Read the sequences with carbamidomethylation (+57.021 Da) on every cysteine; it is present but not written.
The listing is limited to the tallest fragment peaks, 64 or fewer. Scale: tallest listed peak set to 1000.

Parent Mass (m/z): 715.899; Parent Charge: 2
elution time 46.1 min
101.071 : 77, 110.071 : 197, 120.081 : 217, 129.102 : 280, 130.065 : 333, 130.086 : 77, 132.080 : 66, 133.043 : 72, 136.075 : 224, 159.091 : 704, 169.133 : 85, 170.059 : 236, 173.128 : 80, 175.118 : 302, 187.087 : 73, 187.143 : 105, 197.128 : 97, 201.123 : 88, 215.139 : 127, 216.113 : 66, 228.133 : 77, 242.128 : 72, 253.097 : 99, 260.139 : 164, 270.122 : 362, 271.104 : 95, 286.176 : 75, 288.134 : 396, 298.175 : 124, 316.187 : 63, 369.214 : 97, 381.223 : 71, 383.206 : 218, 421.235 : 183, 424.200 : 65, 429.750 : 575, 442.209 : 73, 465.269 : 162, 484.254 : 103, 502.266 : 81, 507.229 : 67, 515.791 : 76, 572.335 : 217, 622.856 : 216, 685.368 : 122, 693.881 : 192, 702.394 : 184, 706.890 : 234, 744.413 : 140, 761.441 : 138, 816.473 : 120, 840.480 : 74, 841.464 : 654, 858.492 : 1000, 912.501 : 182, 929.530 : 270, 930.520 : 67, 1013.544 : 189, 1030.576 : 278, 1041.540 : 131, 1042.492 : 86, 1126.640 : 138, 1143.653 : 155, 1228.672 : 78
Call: WTLTAPPGYRLR
Match confidence: 99%
Alternatives: none close
Modifications: none
Molecular formula: C67H103N19O16
Monoisotopic mass: 1429.7830 Da
Bond coverage: 7 of 11
Stretches of unproven order: P7-L11
Fragment ions:
y7 858.492
immonium W 159.091
y7-NH3 841.464
y7(2+) 429.750
b2 288.134
b2-H2O 270.122
y1 175.118
y9 1030.576
y8 929.530
p-H2O(2+) 706.890
immonium Y 136.075
b3-H2O 383.206
y10(2+) 572.335
y11(2+) 622.856
y9-NH3 1013.544
y7-NH3(2+) 421.235
y8-NH3 912.501
a2 260.139
y8(2+) 465.269
y10 1143.653
y6-NH3 744.413
y10-NH3 1126.640
y6 761.441
int TL 215.139
int TLT-H2O 298.175
int TL-CO 187.143
b4-H2O 484.254
int TL-H2O 197.128
b4 502.266
y9(2+) 515.791
int LTA 286.176
y6(2+) 381.223
int TLT 316.187

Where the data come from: The sample originates from Homo sapiens. Digest: trypsin. Fragmentation method: HCD.